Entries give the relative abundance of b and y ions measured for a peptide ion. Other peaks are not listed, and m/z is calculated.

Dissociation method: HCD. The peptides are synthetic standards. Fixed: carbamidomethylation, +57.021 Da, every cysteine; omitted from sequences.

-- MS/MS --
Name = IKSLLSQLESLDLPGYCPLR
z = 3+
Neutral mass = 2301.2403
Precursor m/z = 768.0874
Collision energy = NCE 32
m=862.4240 h=100.00 y7+; m=431.7156 h=77.39 y7++; m=765.3712 h=20.42 y6+; m=1327.7467 h=11.25 b12+; m=545.2864 h=8.73 y4+
m=385.2558 h=8.39 y3+; m=1090.5350 h=8.19 y9+; m=664.3770 h=7.18 b12++; m=975.5081 h=6.74 y8+; m=708.3497 h=6.41 y5+
m=555.3865 h=6.01 b5+; m=770.4771 h=4.90 b7+; m=1012.6037 h=4.82 b9+; m=442.3024 h=4.72 b4+; m=488.2577 h=4.57 y8++
m=1440.8308 h=4.50 b13+; m=175.1190 h=4.39 y1+; m=883.5612 h=4.04 b8+; m=1099.6357 h=3.25 b10+; m=242.1863 h=3.06 b2+
m=642.4185 h=2.57 b6+; m=1290.6511 h=1.76 y11+; m=550.3215 h=1.75 b10++; m=1212.7198 h=1.31 b11+; m=329.2183 h=1.31 b3+
m=506.8055 h=1.04 b9++; m=710.3505 h=0.94 y12++; m=1419.6937 h=0.91 y12+; m=1203.6190 h=0.89 y10+; m=354.6785 h=0.67 y5++
m=606.8635 h=0.66 b11++; m=288.2030 h=0.63 y2+; m=720.9191 h=0.53 b13++; m=273.1469 h=0.48 y4++; m=385.7422 h=0.44 b7++

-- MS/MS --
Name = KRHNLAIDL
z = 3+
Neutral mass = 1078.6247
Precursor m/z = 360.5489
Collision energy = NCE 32
m=360.7168 h=100.00 b6++; m=132.1019 h=78.17 y1+; m=325.1983 h=64.01 b5++; m=720.4264 h=54.10 b6+; m=536.3052 h=28.17 b4+
m=649.3893 h=20.79 b5+; m=247.1288 h=17.86 y2+; m=268.6562 h=13.62 b4++; m=417.2589 h=10.31 b7++; m=285.2033 h=7.82 b2+
m=422.2623 h=7.72 b3+; m=474.7723 h=7.06 b8++; m=211.6348 h=2.36 b3++

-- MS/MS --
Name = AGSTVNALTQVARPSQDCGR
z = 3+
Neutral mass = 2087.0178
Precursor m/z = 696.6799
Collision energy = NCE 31
m=836.9128 h=100.00 y15++; m=744.3728 h=36.69 y13++; m=886.4470 h=35.79 y16++; m=687.8307 h=32.64 y12++; m=779.8914 h=30.15 y14++
m=392.1711 h=12.89 y3+; m=936.9709 h=11.22 y17++; m=175.1190 h=9.09 y1+; m=637.3069 h=8.03 y11++; m=815.4258 h=7.50 b9+
m=573.2776 h=5.69 y10++; m=980.4869 h=5.02 y18++; m=819.3414 h=4.95 y7+; m=523.7435 h=4.86 y9++; m=129.0659 h=4.70 b2+
m=601.2940 h=3.82 b7+; m=216.0979 h=3.30 b3+; m=1008.9976 h=3.15 y19++; m=416.2140 h=2.73 b5+; m=488.2249 h=2.67 y8++

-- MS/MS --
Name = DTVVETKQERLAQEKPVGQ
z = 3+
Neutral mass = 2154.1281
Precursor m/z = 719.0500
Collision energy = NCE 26
m=920.4998 h=100.00 y16++; m=870.9656 h=92.97 y15++; m=147.0764 h=52.25 y1+; m=806.4443 h=40.33 y14++; m=878.4654 h=39.09 b15++
m=970.0340 h=36.30 y17++; m=400.2191 h=35.03 y4+; m=217.0819 h=32.50 b2+; m=316.1503 h=30.08 b3+; m=691.8730 h=25.95 y12++
m=976.5260 h=14.99 b17++; m=415.2187 h=14.92 b4+; m=814.4179 h=13.89 b14++; m=755.9205 h=13.45 y13++; m=593.8068 h=9.20 b10++
m=204.0979 h=8.88 y2+; m=544.2613 h=7.79 b5+; m=645.3090 h=7.54 b6+

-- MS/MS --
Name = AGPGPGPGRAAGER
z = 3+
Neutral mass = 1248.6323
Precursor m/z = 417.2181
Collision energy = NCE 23
m=484.2570 h=100.00 y10++; m=512.7678 h=59.96 y11++; m=561.2941 h=42.11 y12++; m=283.1401 h=17.43 b4+; m=589.8049 h=9.39 y13++
m=129.0659 h=6.18 b2+; m=435.7307 h=5.34 y9++; m=407.2199 h=4.91 y8++; m=226.1186 h=2.42 b3+; m=175.1190 h=2.29 y1+

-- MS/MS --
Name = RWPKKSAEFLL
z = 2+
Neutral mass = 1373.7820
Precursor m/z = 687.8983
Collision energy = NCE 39
m=568.3354 h=100.00 b4+; m=565.8089 h=88.09 b9++; m=343.1877 h=87.30 b2+; m=983.5421 h=67.14 b8+; m=679.3661 h=60.74 y6+
m=492.2747 h=58.59 b8++; m=427.7534 h=46.22 b7++; m=622.3510 h=45.34 b10++

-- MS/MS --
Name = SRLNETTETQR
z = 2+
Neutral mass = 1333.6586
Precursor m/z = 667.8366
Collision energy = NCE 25
m=404.2252 h=100.00 y3+; m=931.4479 h=84.13 b8+; m=175.1190 h=70.75 y1+; m=735.3632 h=67.24 y6+; m=600.3100 h=62.40 b5+
m=1160.5542 h=45.43 b10+; m=1091.5327 h=35.47 y9+; m=244.1404 h=24.30 b2+; m=978.4487 h=19.09 y8+; m=634.3155 h=13.20 y5+
m=1032.4956 h=8.14 b9+; m=701.3577 h=7.71 b6+; m=533.2678 h=7.30 y4+; m=303.1775 h=7.17 y2+; m=357.2245 h=5.75 b3+